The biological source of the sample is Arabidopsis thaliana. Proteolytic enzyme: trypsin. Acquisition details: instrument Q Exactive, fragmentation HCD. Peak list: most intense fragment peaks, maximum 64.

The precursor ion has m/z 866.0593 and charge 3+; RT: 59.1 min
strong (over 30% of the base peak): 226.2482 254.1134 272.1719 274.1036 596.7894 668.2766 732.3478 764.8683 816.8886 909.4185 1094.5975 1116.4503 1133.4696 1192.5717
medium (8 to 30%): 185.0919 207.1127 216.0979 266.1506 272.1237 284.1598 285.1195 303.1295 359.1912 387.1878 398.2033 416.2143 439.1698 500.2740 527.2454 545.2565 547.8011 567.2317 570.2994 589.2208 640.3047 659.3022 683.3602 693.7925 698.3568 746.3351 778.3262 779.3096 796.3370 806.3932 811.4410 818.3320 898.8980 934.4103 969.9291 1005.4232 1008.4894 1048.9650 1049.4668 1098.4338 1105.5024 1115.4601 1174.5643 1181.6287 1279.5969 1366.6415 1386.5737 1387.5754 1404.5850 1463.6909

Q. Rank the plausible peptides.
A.
1. TNSIENSGSDQPSSPSVLQTQS[Phospho]PR [99%]

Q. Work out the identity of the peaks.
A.
mz,ion
272.1719,y2
439.1698,y3
567.2317,y4
668.2766,y5
796.3370,y6
909.4185,y7
1008.4894,y8
1192.5717,y10
596.7894,y10(2+)
1279.5969,y11
640.3047,y11(2+)
1366.6415,y12
1463.6909,y13
732.3478,y13(2+)
216.0979,b2
303.1295,b3
416.2143,b4
545.2565,b5
659.3022,b6
746.3351,b7
1133.4696,b11
1404.5850,b14
570.2994,y5-H3PO4
698.3568,y6-H3PO4
778.3262,y6-H2O
779.3096,y6-NH3
811.4410,y7-H3PO4
1094.5975,y10-H3PO4
1174.5643,y10-H2O
547.8011,y10-H3PO4(2+)
1181.6287,y11-H3PO4
683.3602,y13-H3PO4(2+)
285.1195,b3-H2O
398.2033,b4-H2O
527.2454,b5-H2O
1115.4601,b11-H2O
1116.4503,b11-NH3
1386.5737,b14-H2O
185.0919,int. PS
254.1134,int. PSS-H2O
266.1506,int. PSV-H2O
272.1237,int. PSS
284.1598,int. PSV
1387.5754,b14-H2O M+1

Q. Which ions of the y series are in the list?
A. y2, y3, y4, y5, y6, y7, y8, y10, y11, y12 and y13.

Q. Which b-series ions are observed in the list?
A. b2, b3, b4, b5, b6, b7, b11 and b14.

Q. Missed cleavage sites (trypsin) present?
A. None.

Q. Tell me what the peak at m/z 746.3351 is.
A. The identity of the m/z 746.3351 peak is b7: the first 7 residues (TNSIENS), charge 1+.